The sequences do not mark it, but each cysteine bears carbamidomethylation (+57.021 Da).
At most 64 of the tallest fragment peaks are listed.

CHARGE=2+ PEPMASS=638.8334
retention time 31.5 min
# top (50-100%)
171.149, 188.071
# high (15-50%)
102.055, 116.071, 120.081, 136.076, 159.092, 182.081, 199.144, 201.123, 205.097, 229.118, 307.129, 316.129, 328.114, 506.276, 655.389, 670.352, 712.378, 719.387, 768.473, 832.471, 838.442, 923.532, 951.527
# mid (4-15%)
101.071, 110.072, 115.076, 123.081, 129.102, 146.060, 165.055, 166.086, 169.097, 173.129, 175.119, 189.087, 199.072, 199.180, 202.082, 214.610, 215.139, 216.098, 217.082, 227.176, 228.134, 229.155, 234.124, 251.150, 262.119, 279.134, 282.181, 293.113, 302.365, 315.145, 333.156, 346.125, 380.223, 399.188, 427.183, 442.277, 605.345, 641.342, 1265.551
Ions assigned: a1 (102.06), y1 (175.12), a2 (189.09), b2-18 (199.07), b2 (217.08), b3-18 (328.11), b3 (346.13), b4-18 (427.18), y4-64 (442.28), y4 (506.28), y5 (605.35), y6-64 (655.39), y6 (719.39), y7-64 (768.47), y7 (832.47)
Leading candidate: Q(+0.98)SEVINVLM(+15.99)AR [secure]
Modified residues: deamidation on Q1 and oxidation on M9 | Formula: C53H93N15O19S | Theoretical neutral mass: 1275.6493 Da | Mass error: +2.3 ppm | Matched intensity: 21% | Bonds covered: 7 of 10 | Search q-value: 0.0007 | Measured neutral mass: 1275.652 Da

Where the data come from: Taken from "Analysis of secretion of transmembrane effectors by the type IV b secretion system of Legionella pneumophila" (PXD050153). The biological material was derived from Legionella pneumophila. The protease used was trypsin. Run on Q Exactive, fragmented with HCD.